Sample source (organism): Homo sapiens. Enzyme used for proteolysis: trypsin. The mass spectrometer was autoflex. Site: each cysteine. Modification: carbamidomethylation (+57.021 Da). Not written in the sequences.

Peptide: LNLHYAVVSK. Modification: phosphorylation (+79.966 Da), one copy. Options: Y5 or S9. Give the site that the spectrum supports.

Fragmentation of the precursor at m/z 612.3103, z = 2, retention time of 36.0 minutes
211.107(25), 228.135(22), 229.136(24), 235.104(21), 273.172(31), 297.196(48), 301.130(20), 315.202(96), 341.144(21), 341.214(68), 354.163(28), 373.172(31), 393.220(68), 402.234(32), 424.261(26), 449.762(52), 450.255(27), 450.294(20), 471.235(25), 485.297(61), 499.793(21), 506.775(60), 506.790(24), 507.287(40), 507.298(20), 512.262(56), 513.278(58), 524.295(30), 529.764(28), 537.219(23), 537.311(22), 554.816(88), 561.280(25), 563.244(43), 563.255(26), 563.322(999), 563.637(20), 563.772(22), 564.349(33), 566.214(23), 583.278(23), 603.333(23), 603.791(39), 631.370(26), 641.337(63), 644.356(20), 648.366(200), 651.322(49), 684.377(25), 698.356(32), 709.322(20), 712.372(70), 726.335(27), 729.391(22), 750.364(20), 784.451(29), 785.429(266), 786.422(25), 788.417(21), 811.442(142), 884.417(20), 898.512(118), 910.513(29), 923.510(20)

It sits on S9: LNLHYAVVS[+79.9663]K. Supporting ion data: b5 at 641.337, b6 at 712.372 and b7 at 811.442. Fit: S9, not Y5.

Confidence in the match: 99%
Matched peaks: 583.278: y5; 228.135: b2; 341.214: b3; 641.337: b5; 712.372: b6; 811.442: b7; 910.513: b8; 315.202: y3-H3PO4; 485.297: y5-H3PO4; 648.366: y6-H3PO4; 785.429: y7-H3PO4; 393.220: y7-H3PO4++; 898.512: y8-H3PO4; 449.762: y8-H3PO4++; 506.775: y9-H3PO4++; 211.107: b2-NH3; 684.377: a6; 563.322: precursor-H3PO4++; 603.791: precursor-NH3++; 301.130: internal-HY; 471.235: internal-HYAV